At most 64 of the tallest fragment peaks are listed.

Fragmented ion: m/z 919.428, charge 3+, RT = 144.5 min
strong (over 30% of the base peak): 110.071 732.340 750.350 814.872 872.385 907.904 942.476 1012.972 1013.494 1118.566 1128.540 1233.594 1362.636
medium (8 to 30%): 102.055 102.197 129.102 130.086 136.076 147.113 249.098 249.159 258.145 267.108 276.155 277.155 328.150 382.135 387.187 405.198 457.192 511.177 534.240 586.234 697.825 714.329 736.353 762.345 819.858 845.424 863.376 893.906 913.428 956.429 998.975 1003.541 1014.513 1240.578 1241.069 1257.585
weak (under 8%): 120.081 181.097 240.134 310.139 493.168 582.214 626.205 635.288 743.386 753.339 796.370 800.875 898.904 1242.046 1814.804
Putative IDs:
1. YLFYRFLDDEHEDAPLPTEEEK (confidence 0.99)
Modifications: none
Calculated monoisotopic mass: 2755.2653 Da
Explained intensity: 87%
Backbone bonds with an ion: 17 of 21
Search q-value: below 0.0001
Source protein: Rap guanine nucleotide exchange factor 4 (RAPGEF4, Q8WZA2)
Position in protein: 284-305
Species: Homo sapiens
Precursor neutral mass: 2755.262 Da
Order not shown by the fragments: Y1-L2, F3-R5, F6-L7
What each peak is:
102.055	E immonium
110.071	H immonium
120.081	F immonium
129.102	y1-H2O
130.086	y1-NH3
136.076	Y immonium
147.113	y1
249.098	int. EH-H2O
249.159	a2
258.145	y2-H2O
267.108	int. EH
276.155	y2
277.155	b2
310.139	int. PTE-H2O
328.150	int. PTE
382.135	int. DEH
387.187	y3-H2O
405.198	y3
457.192	int. PTEE
511.177	int. DEHE
534.240	y4
586.234	int. PTEEE
635.288	y5
697.825	y12^2+
714.329	y6-H2O
732.340	y6
743.386	b5
750.350	b11^2+
753.339	y13-H2O^2+
762.345	y13^2+
814.872	b12^2+
819.858	y14^2+
845.424	y7
863.376	b13-H2O^2+
872.385	b13^2+
898.904	b14-H2O^2+
907.904	b14^2+
913.428	prec-H2O^3+
942.476	y8
956.429	b15^2+
1003.541	b7
1012.972	b16^2+
1118.566	b8
1128.540	y10
1233.594	b9
1241.069	b20^2+
1257.585	y11
1362.636	b10
1814.804	b14

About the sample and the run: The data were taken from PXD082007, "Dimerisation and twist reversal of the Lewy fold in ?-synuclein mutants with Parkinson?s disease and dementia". Organism(s): Homo sapiens. Sample details: material: brain; extract: sarkosyl-insoluble fraction; clinical group: Parkinson's disease; method: label-free LC-MS/MS, Q Exactive Plus. Proteins were cut into peptides with trypsin. The experiment used HCD for fragmentation.